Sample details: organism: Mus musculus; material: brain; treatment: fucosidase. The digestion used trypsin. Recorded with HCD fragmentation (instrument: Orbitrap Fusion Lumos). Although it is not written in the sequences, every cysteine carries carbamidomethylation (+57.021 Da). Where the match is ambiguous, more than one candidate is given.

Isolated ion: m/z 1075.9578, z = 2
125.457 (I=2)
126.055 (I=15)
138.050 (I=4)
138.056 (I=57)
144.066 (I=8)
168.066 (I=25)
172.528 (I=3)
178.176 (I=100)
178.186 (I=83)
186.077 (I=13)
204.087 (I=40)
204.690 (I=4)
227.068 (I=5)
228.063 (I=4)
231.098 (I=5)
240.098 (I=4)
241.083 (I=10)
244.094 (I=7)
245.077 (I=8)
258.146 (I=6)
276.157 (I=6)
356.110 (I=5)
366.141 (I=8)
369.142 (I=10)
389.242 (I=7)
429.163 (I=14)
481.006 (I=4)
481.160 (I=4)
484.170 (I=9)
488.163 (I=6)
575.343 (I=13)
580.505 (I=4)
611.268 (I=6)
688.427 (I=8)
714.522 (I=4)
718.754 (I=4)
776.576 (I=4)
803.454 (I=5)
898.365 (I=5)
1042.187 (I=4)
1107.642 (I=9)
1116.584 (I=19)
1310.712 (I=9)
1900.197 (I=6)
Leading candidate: EEQDEDECPSEDLSVLEK
Chance of being right: 0.90
Monoisotopic mass: 2149.8845 Da; Bond coverage: 6 of 17; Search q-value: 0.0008
Explained peaks:
- a2+, 231.098
- b2-H2O+, 241.083
- y2-H2O+, 258.146
- y2+, 276.157
- b3-H2O+, 369.142
- y3+, 389.242
- b4-H2O+, 484.170
- y5+, 575.343
- y6+, 688.427
- y7+, 803.454
- y10+, 1116.584